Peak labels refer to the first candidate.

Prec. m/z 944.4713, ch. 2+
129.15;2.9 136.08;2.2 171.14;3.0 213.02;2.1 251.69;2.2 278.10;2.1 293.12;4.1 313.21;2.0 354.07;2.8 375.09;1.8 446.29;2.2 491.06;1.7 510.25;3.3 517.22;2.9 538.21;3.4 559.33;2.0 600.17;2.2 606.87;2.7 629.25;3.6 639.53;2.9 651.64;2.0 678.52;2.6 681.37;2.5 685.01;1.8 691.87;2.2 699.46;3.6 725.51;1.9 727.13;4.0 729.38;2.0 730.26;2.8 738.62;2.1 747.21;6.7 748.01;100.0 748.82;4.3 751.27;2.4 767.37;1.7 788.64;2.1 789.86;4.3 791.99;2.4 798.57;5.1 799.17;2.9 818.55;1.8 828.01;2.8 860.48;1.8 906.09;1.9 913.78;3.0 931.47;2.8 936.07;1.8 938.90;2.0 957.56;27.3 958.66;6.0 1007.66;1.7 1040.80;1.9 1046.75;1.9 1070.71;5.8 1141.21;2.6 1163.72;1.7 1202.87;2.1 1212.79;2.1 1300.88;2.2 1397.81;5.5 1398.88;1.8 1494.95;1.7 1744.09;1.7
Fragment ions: b2 = 293.12, y4 = 446.29, y5 = 517.22, y6-NH3 = 629.25, y13 2+ = 699.46, y7-NH3 = 730.26, y7 = 747.21, y14 2+ = 748.01, y15 2+ = 798.57, b8 = 931.47, y9 = 957.56, y9 isotope = 958.66, y10 = 1070.71, y12 = 1300.88, y13 = 1397.81, y13 isotope = 1398.88
Sequences that fit:
* YETPPTELPITEAEAAR (99%)
Mods: none
Chemical formula: C83H130N20O30
Monoisotopic mass: 1886.9262 Da
Precursor error: +1.0 ppm
Bond coverage: 9 of 16
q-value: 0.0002
Protein match: Sulfite reductase [NADPH] hemoprotein beta-component (cysI, A9W4X6)
Residues: 25-41
Species: Methylorubrum extorquens
Order not fixed by the main ion series: Y1-E2, T6-E7, P9-I10, T11-E12, E14-R17

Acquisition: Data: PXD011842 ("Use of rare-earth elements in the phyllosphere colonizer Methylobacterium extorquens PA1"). This sample is of Methylorubrum extorquens PA1 origin. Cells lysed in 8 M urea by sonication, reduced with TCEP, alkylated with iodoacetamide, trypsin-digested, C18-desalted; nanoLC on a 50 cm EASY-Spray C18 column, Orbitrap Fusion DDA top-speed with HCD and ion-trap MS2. For digestion, trypsin was used. The instrument was Orbitrap Fusion, and the fragmentation method was HCD. Low-resolution MS/MS; allow 0.5 m/z on fragment masses.